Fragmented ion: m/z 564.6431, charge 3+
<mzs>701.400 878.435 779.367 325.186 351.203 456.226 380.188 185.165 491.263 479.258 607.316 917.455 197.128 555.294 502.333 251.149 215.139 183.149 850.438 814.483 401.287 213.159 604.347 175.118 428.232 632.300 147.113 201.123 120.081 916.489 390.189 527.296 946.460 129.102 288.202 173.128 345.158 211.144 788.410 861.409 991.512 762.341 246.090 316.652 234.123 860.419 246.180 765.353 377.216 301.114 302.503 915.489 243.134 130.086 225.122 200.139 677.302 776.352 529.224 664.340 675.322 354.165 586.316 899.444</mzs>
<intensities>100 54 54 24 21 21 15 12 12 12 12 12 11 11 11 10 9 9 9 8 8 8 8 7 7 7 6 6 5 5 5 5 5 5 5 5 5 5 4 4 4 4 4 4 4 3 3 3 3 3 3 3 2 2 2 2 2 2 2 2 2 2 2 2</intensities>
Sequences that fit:
- IHEVQGDVIPINMVK | near certain, 99%
Modified residues: none; Molecular formula: C75H126N20O22S; Monoisotopic mass: 1690.9076 Da; Mass error: -0.1 ppm; Neutral mass: 1690.907 Da; Termini: one end was not made by the enzyme; Stretches of unproven order: I1-H2
Peaks accounted for: 129.102 is y_1-H2O, 130.086 is y_1-NH3, 147.113 is y_1, 183.149 is IP-CO internal, 185.165 is VI-CO internal, 211.144 is IP internal, 213.159 is VI internal, 246.090 is NM internal, 246.180 is y_2, 251.149 is b_2, 301.114 is QGD internal, 325.186 is PIN internal, 345.158 is NMV internal, 351.203 is y_6²⁺, 377.216 is y_3, 380.188 is b_3, 390.189 is b_7²⁺, 456.226 is PINM internal, 479.258 is b_4, 491.263 is y_4, 555.294 is PINMV internal, 604.347 is y_5, 607.316 is b_5, 664.340 is b_6, 701.400 is y_6, 762.341 is b_7-NH3, 779.367 is b_7, 814.483 is y_7, 850.438 is a_8, 860.419 is b_8-H2O, 861.409 is b_8-NH3, 878.435 is b_8, 991.512 is b_9

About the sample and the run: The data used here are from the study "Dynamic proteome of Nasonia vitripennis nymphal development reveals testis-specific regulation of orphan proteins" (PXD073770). organism=Nasonia vitripennis. Proteins were cut into peptides with trypsin. The instrument used was Q Exactive HF.